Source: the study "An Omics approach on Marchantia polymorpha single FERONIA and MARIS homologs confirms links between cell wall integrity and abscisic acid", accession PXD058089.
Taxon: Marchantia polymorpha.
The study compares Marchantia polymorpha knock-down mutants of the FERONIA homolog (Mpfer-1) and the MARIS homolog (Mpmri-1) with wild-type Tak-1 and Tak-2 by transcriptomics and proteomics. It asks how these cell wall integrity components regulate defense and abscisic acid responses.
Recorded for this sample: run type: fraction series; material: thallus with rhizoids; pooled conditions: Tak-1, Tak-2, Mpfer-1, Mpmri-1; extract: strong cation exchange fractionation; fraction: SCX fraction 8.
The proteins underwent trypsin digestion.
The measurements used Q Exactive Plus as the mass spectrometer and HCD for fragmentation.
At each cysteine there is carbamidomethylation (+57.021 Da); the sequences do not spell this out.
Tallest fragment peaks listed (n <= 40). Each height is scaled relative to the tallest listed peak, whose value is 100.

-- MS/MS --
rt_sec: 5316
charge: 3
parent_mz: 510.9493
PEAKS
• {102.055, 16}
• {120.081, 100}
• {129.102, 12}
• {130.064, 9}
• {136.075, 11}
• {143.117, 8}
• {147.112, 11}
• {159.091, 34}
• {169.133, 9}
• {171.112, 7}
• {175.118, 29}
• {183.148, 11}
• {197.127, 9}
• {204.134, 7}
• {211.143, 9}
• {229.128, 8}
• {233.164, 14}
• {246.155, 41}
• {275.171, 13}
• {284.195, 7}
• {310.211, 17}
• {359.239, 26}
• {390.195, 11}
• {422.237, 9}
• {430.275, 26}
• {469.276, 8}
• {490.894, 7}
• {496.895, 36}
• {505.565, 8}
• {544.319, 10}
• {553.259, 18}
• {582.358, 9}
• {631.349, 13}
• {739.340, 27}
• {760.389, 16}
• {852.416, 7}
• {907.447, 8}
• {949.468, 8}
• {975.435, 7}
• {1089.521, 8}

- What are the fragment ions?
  {"y1": 147.112, "y2": 204.134, "y3": 275.171, "y4": 390.195, "y5": 553.259, "y6": 739.340, "y7": 852.416, "y8": 949.468, "b2": 171.112, "b3": 284.195, "b6": 582.358, "y1-H2O": 129.102, "a2": 143.117, "Imm-Y": 136.075, "Imm-W": 159.091}

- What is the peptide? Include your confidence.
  {"IGLINAPLWYDAGK": "99%"}

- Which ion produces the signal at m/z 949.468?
  At m/z 949.468 the ion is y8, which denotes the last 8 residues (PLWYDAGK), charge 1+.

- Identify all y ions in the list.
  y1, y2, y3, y4, y5, y6, y7 and y8.